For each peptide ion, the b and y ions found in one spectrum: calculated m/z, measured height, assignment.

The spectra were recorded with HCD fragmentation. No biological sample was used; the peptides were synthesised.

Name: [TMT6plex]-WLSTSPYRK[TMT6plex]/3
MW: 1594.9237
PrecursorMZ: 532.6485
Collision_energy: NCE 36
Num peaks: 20
266.692 2 y2++
348.224 2 y3++
376.276 100 y1
396.750 23 y4++
416.250 55 b1
440.266 10 y5++
490.790 10 y6++
529.334 49 b2
534.306 36 y7++
590.848 84 y8++
610.835 20 b8++
616.366 42 b3
717.413 45 b4
792.493 10 y4
804.445 68 b5
879.525 9 y5
980.573 11 y6
1064.561 10 b7
1067.605 27 y7
1180.689 22 y8

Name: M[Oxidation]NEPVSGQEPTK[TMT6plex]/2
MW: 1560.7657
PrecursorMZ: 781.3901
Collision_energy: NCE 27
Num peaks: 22
262.086 56 b2
376.276 10 y1
391.128 100 b3
477.323 3 y2
488.181 6 b4
488.269 3 y7++
574.376 91 y3
586.330 95 y9++
587.249 23 b5
650.851 16 y10++
674.281 9 b6
703.419 29 y4
707.872 2 y11++
731.303 3 b7
831.477 10 y5
859.361 9 b8
888.499 37 y6
975.531 61 y7
988.404 15 b9
1074.599 5 y8
1171.652 75 y9
1300.695 3 y10

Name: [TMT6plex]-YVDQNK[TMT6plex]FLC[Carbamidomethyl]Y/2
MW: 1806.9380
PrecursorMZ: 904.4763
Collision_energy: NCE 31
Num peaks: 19
342.112 11 y2
393.234 41 b1
455.196 2 y3
492.302 23 b2
603.848 45 b6++
607.329 95 b3
677.382 82 b7++
733.924 100 b8++
735.387 13 b4
813.939 71 b9++
849.430 14 b5
959.522 16 y5
1073.565 14 y6
1201.624 51 y7
1206.688 6 b6
1316.651 27 y8
1353.757 6 b7
1415.719 25 y9
1466.841 5 b8

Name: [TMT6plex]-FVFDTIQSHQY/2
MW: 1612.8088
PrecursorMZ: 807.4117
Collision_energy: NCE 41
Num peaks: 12
182.081 5 y1
310.140 3 y2
377.239 36 b1
447.199 6 y3
476.307 37 b2
534.231 2 y4
623.375 18 b3
738.402 100 b4
839.450 76 b5
952.534 24 b6
1080.593 15 b7
1167.625 6 b8

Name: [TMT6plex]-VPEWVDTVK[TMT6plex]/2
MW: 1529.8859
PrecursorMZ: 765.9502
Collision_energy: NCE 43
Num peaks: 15
329.239 100 b1
376.276 74 y1
426.291 3 b2
475.344 24 y2
555.334 19 b3
576.392 56 y3
691.419 35 y4
741.413 8 b4
790.487 18 y5
840.482 2 b5
955.509 7 b6
976.567 11 y6
1056.556 2 b7
1105.609 3 y7
1202.662 21 y8

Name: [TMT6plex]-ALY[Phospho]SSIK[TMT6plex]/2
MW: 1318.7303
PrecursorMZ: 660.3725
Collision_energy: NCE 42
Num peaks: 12
301.207 100 b1
376.276 91 y1
414.291 57 b2
489.360 21 y2
576.392 23 y3
657.321 22 b3
663.424 32 y4
744.353 14 b4
831.385 20 b5
906.453 12 y5
944.469 7 b6
1019.538 12 y6

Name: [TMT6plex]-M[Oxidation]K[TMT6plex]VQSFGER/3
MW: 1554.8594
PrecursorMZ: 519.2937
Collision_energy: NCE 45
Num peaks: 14
175.119 100 y1
181.095 1 y3++
304.162 4 y2
361.183 9 y3
367.735 3 b2++
377.206 2 b1
417.270 2 b3++
481.299 3 b4++
508.251 14 y4
524.815 2 b5++
590.338 23 y8++
595.283 17 y5
723.342 14 y6
822.410 16 y7

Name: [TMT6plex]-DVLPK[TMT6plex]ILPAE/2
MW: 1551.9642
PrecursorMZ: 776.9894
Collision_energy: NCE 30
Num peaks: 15
316.150 11 y3
345.197 5 b1
429.234 3 y4
444.266 6 b2
506.334 6 b5++
557.350 12 b3
562.876 23 b6++
619.418 100 b7++
667.944 3 b8++
703.463 14 b9++
996.629 9 y7
1109.713 2 y8
1124.744 3 b6
1208.782 1 y9
1237.828 5 b7

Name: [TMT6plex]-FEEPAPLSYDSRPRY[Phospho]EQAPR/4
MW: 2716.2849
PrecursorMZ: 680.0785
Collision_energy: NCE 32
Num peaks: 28
175.119 2 y1
272.172 3 y2
377.239 4 b1
447.214 13 y10+++
471.267 3 y4
506.281 14 b2
539.911 2 y12+++
548.750 5 y8++
568.921 6 y13+++
635.324 100 b3
638.967 99 y15+++
662.646 2 y16+++
670.317 19 y10++
694.997 4 y17+++
727.830 8 y11++
732.377 7 b4
792.368 1 b17+++
803.414 74 b5
809.362 14 y12++
811.407 2 b12++
816.047 1 b18+++
852.878 51 y13++
909.420 29 y14++
957.947 65 y15++
993.465 5 y16++
1013.551 1 b7
1041.991 3 y17++
1378.673 1 b10

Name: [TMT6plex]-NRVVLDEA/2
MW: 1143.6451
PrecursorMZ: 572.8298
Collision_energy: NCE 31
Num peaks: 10
219.098 2 y2
334.124 2 y3
349.729 5 b4++
406.271 5 b5++
447.209 1 y4
463.785 100 b6++
528.306 27 b7++
698.451 2 b4
811.535 2 b5
926.562 1 b6

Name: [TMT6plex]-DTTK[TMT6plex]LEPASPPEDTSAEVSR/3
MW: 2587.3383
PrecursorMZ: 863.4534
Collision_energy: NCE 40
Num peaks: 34
175.119 39 y1
262.151 13 y2
345.197 38 b1
361.219 29 y3
446.245 14 b2
452.779 44 b4++
490.262 8 y4
509.321 37 b5++
545.754 10 y10++
547.292 16 b3
561.299 9 y5
573.842 95 b6++
594.281 18 y11++
622.369 33 b7++
648.331 16 y6
657.887 26 b8++
701.403 25 b9++
749.379 100 y7
864.406 43 y8
904.550 23 b4
920.491 2 b13++
993.448 19 y9
1017.634 16 b5
1090.501 62 y10
1146.677 22 b6
1187.554 51 y11
1243.730 4 b7
1274.586 17 y12
1314.767 4 b8
1345.623 6 y13
1401.799 4 b9
1442.676 41 y14
1571.718 5 y15
1684.802 4 y16

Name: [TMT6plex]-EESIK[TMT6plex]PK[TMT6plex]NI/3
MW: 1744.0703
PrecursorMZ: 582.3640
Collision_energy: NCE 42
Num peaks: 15
246.145 1 y2
359.213 37 b1
488.255 30 b2
523.318 42 b5++
529.360 14 y5++
571.845 2 b6++
575.287 42 b3
585.902 5 y6++
603.403 8 y3
629.418 13 y7++
688.371 24 b4
693.940 14 y8++
700.456 100 y4
1045.629 5 b5
1057.713 5 y5

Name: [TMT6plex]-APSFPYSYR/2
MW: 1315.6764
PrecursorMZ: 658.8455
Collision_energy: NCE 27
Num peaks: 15
175.119 24 y1
301.207 100 b1
338.182 3 y2
398.260 2 b2
425.214 1 y3
485.292 4 b3
508.745 5 y8++
632.361 27 b4
685.330 10 y5
832.399 2 y6
892.477 7 b6
919.431 2 y7
979.509 7 b7
1016.484 59 y8
1142.572 4 b8